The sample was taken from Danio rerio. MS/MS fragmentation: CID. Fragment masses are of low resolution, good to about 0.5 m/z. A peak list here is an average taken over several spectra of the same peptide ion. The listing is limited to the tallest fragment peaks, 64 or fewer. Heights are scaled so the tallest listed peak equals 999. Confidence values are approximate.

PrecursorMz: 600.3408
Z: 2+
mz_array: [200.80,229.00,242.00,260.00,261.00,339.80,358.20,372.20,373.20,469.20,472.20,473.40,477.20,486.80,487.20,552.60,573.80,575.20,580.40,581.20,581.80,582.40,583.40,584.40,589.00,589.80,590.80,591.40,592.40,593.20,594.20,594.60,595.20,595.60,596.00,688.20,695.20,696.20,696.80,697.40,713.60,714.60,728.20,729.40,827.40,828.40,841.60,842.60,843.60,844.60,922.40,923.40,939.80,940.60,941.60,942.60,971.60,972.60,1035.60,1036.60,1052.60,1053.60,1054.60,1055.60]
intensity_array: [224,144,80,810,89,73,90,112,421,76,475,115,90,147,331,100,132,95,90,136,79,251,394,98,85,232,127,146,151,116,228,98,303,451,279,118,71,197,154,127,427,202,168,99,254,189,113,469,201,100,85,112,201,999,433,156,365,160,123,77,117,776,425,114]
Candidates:
- NNTLAAQNIIK - 65%
- EEARLNIINK - 20%
The evidence is split between these peptides.
Peaks accounted for under the best match: 260.00: y(2) | 373.20: y(3) | 487.20: y(4) | 971.60: y(9) | 229.00: b(2) | 713.60: b(7) | 827.40: b(8) | 940.60: b(9) | 1053.60: b(10) | 469.20: y(4)-H2O | 695.20: b(7)-H2O | 922.40: b(9)-H2O | 923.40: b(9)-NH3 | 1035.60: b(10)-H2O | 591.40: parent-H2O²⁺ | 714.60: b(7) iso1 | 941.60: b(9) iso1 | 972.60: y(9) iso1 | 1054.60: b(10) iso1